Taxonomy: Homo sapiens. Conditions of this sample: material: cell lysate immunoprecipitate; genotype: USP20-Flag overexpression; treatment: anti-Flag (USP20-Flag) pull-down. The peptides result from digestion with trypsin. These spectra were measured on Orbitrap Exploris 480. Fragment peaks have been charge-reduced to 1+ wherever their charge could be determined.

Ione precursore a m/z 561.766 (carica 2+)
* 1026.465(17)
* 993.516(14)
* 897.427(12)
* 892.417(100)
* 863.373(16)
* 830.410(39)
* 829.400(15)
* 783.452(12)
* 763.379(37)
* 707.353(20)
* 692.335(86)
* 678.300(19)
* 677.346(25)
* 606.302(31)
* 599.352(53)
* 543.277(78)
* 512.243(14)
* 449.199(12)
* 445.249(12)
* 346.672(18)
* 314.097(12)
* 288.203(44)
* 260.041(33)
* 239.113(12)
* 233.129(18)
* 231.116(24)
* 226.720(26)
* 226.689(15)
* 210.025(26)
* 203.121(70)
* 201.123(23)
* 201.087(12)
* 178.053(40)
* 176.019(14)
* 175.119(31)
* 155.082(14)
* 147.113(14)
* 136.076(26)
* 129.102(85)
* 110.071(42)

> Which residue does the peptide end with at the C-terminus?
Arginine, symbol R.

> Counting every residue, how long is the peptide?
The peptide is 9 residues long.

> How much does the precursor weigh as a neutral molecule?
The calculation (m/z − 1.00728) × 2 returns 1121.517 Da.

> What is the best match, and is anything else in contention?
MVEAPEQYR
Reliability: 98%

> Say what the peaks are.
Y immonium = 136.08 | y1 = 175.12 | a2 = 203.12 | b2 = 231.12 | y5++ = 346.67 | y5 = 692.34 | y6 = 763.38 | y7 = 892.42

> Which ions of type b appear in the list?
b2.

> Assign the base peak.
It is y7 at m/z 892.417: the last 7 residues (EAPEQYR), charge 1+.